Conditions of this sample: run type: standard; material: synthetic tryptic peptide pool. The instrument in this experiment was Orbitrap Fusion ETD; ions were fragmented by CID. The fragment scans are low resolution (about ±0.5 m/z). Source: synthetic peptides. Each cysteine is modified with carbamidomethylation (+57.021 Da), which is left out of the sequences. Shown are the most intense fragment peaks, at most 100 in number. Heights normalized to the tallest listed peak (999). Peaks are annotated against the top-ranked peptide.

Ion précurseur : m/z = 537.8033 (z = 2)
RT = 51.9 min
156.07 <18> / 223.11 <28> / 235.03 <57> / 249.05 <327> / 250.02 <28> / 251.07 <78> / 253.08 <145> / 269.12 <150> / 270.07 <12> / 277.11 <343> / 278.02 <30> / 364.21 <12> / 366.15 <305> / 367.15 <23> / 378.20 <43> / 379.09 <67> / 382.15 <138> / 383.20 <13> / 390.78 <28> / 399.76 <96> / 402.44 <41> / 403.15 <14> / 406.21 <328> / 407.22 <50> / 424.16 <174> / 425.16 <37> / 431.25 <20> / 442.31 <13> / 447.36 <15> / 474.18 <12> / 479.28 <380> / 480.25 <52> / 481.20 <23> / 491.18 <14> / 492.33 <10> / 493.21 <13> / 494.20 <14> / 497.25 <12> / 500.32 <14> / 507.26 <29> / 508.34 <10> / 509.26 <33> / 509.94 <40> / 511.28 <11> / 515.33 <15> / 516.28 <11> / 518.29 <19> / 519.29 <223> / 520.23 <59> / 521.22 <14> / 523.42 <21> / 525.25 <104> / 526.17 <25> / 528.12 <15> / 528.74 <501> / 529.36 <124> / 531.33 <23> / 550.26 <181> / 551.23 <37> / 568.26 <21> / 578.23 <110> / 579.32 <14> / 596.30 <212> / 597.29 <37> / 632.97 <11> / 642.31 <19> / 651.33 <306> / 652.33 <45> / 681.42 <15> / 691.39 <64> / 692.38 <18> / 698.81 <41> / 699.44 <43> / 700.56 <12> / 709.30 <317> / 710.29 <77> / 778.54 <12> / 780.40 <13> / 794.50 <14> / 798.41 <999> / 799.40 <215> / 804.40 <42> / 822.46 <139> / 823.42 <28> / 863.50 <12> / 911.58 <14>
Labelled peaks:
- 253.08: y_2
- 366.15: y_3
- 479.28: y_4
- 550.26: y_5
- 651.33: y_6
- 798.41: y_7
- 399.76: y_7(2+)
- 277.11: b_2
- 424.16: b_3
- 525.25: b_4
- 596.30: b_5
- 709.30: b_6
- 822.46: b_7
- 235.03: y_2-18
- 406.21: b_3-18
- 507.26: b_4-18
- 578.23: b_5-18
- 691.39: b_6-18
- 804.40: b_7-18
- 249.05: a_2
- 568.26: a_5
- 528.74: p-18(2+)
- 367.15: y_3 isotope
- 407.22: b_3-18 isotope
- 425.16: b_3 isotope
- 480.25: y_4 isotope
- 508.34: b_4-18 isotope
- 526.17: b_4 isotope
- 551.23: y_5 isotope
- 579.32: b_5-18 isotope
- 597.29: b_5 isotope
- 652.33: y_6 isotope
- 692.38: b_6-18 isotope
- 710.29: b_6 isotope
- 799.40: y_7 isotope
- 823.42: b_7 isotope
Putative IDs:
1. YLFTALLPH - 99%
PTMs: none; Theoretical neutral mass: 1073.5910 Da; Mass error: +1.0 ppm; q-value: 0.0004; Measured neutral mass: 1073.592 Da; Peptide ends: one end was not made by the enzyme